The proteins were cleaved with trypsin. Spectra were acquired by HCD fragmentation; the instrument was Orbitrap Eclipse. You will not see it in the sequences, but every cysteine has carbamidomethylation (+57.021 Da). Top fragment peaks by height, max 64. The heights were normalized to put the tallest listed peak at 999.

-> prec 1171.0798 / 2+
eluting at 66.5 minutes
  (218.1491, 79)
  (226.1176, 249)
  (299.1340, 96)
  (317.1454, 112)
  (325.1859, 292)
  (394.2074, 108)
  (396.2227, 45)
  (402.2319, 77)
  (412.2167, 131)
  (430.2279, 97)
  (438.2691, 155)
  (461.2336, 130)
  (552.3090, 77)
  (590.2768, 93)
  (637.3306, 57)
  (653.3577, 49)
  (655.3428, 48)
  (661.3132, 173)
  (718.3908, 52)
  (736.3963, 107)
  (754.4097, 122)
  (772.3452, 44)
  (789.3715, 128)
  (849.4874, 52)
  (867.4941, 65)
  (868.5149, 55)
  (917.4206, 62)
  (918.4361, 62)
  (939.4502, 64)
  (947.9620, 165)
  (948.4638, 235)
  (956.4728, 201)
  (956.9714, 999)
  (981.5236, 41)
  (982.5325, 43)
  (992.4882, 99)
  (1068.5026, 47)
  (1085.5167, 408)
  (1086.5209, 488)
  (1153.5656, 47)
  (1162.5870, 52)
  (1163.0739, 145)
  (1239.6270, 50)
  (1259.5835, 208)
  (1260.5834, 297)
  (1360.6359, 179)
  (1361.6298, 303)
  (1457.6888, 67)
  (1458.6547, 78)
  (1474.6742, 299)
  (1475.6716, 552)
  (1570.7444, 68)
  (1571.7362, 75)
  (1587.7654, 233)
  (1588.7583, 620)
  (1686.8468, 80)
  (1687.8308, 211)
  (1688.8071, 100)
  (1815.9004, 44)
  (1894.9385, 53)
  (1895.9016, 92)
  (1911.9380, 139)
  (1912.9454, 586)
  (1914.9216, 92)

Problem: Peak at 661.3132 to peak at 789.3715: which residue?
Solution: Gap: 128.0583 | Match: glutamine (Q) | Residue mass: 128.0586

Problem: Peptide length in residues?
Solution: Peptide length = 23 residues.

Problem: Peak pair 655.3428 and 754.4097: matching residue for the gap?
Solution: A gap of 99.0669 fits valine (V), residue mass 99.0684.

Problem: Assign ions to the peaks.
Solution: y2 +AK at 218.1491 | y4 +NE at 461.2336 | y5 +E at 590.2768 | y6 +A at 661.3132 | y7 +Q at 789.3715 | y8 +Q at 917.4206 | y10 +PA at 1085.5167 | y12 +SS at 1259.5835 | y13 +T at 1360.6359 | y14 +N at 1474.6742 | y15 +L at 1587.7654 | y18 +PQV at 1911.9380 | y18++ at 956.4728 | b5 at 430.2279 | b7 +PQ at 655.3428 | b8 +V at 754.4097 | b9 +L at 867.4941 | b10 +N at 981.5236 | y7-NH3 at 772.3452 | y10-NH3 at 1068.5026 | y15-NH3 at 1570.7444 | y18-NH3++ at 947.9620 | b5-H2O at 412.2167 | b7-H2O at 637.3306 | b8-H2O at 736.3963 | b9-H2O at 849.4874 | b13-NH3 at 1239.6270 | a5 at 402.2319 | int(GSTA) at 317.1454 | int(PQV) at 325.1859 | int(APQV) at 396.2227 | int(PQVL) at 438.2691 | int(PQVLN) at 552.3090 | int(PQVLNT) at 653.3577 | y18-NH3++ M+1 at 948.4638 | b10 M+1 at 982.5325 | y10 M+1 at 1086.5209 | y12 M+1 at 1260.5834 | y15-NH3 M+1 at 1571.7362

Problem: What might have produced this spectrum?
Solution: LGSTAPQVLNTSSPAQQAENEAK
Match confidence: 0.99

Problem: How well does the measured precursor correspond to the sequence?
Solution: With a calculated m/z of 1171.0851, the error comes to -4.6 ppm.

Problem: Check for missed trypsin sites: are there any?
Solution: Zero missed sites.

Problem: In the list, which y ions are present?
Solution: y2, y4, y5, y6, y7, y8, y10, y12, y13, y14, y15 and y18.